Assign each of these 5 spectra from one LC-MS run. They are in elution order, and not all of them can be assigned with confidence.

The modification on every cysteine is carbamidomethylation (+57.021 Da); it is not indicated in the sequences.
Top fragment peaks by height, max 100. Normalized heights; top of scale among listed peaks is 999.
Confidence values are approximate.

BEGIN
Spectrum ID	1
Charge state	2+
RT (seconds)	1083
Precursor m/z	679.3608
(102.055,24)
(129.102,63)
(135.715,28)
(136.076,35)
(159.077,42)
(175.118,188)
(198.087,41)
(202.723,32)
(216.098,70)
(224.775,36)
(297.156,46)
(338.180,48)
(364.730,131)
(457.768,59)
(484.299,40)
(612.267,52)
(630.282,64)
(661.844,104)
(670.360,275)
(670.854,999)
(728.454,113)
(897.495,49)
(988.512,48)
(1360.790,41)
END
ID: no peptide assigned
Observed mass: 1356.707 Da

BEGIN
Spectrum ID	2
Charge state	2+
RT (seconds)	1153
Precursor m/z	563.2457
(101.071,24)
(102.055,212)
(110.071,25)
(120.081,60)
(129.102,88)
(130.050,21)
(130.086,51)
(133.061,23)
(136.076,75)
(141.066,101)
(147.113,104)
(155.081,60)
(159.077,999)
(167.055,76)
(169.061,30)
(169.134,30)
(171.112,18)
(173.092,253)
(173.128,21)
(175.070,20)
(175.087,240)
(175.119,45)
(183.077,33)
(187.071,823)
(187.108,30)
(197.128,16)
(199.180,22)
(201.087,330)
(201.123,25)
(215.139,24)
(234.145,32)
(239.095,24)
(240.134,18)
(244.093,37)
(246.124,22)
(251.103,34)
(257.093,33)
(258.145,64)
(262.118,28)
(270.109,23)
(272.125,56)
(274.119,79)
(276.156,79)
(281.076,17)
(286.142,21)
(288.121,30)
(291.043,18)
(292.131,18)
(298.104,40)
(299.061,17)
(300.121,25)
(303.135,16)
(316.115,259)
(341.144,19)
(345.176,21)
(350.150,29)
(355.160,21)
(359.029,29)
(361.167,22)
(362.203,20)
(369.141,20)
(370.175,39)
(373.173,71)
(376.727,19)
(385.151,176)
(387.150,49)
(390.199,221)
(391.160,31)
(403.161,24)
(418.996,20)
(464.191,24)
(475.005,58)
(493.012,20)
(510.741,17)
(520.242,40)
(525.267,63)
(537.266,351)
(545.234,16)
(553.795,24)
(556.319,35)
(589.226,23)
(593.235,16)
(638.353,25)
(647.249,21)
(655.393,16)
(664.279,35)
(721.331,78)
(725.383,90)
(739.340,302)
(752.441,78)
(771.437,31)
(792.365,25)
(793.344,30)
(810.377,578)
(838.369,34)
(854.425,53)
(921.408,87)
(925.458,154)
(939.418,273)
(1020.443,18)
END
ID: no confident match
Observed mass: 1124.477 Da

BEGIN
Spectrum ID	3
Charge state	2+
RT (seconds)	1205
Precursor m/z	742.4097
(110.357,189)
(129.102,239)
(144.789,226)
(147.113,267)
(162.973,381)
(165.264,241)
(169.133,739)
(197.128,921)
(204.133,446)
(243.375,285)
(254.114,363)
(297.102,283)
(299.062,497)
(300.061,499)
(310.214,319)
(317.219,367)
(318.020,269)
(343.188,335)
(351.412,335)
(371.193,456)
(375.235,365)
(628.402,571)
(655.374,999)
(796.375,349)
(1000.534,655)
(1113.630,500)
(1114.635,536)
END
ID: SSPVINNGSPTILGK
Match confidence: 99%
Observed mass: 1482.805 Da
Peaks accounted for: 147.113 (y1) | 204.133 (y2) | 317.219 (y3) | 628.402 (y6) | 1000.534 (y10) | 1113.630 (y11) | 655.374 (y13²⁺) | 371.193 (b4) | 129.102 (y1-H2O) | 254.114 (b3-H2O) | 310.214 (int. PVI) | 1114.635 (y11 isotope)

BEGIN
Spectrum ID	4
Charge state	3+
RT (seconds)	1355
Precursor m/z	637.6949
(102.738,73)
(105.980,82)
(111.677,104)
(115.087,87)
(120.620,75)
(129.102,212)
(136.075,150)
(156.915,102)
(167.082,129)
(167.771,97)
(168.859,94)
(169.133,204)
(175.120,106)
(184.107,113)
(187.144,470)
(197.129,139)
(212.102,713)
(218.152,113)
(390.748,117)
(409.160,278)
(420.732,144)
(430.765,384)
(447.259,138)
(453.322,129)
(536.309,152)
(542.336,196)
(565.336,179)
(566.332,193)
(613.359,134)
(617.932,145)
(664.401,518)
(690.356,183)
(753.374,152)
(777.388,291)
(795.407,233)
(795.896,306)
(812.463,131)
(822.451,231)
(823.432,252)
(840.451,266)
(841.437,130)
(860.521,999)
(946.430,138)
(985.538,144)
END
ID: QKLNVADAPNPVVFVATK
Match confidence: 60%
Alternative assignments: none of these (40%)
Observed mass: 1910.063 Da
Peaks accounted for: 565.336 (y5) | 664.401 (y6) | 860.521 (y8) | 430.765 (y8²⁺) | 536.309 (y10²⁺) | 840.451 (b8) | 420.732 (b8²⁺) | 129.102 (y1-H2O) | 566.332 (b5-NH3) | 822.451 (b8-H2O) | 823.432 (b8-NH3) | 812.463 (a8) | 542.336 (int. PVVFV)

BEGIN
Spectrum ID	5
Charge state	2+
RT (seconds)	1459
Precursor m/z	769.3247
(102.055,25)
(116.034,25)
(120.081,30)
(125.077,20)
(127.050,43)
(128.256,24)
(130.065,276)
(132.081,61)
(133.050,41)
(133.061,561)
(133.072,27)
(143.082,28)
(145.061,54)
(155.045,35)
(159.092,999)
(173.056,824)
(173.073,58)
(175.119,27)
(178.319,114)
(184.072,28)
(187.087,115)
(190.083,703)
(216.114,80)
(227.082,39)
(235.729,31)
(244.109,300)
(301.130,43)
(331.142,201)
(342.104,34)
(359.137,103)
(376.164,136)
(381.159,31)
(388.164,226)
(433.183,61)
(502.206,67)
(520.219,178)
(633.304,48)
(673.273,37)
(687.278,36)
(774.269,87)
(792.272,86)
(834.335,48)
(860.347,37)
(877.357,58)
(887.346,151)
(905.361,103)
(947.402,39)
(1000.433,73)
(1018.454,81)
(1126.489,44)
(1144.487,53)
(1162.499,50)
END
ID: unknown
Observed mass: 1536.635 Da

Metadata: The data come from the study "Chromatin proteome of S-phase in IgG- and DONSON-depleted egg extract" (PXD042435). Derived from Xenopus laevis. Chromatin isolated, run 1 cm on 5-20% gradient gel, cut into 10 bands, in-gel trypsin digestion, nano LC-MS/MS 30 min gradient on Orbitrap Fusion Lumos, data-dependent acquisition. Conditions of this sample: material: egg extract replicating chromatin; fraction: band 07. The digesting enzyme was trypsin. Instrument: Orbitrap Fusion Lumos.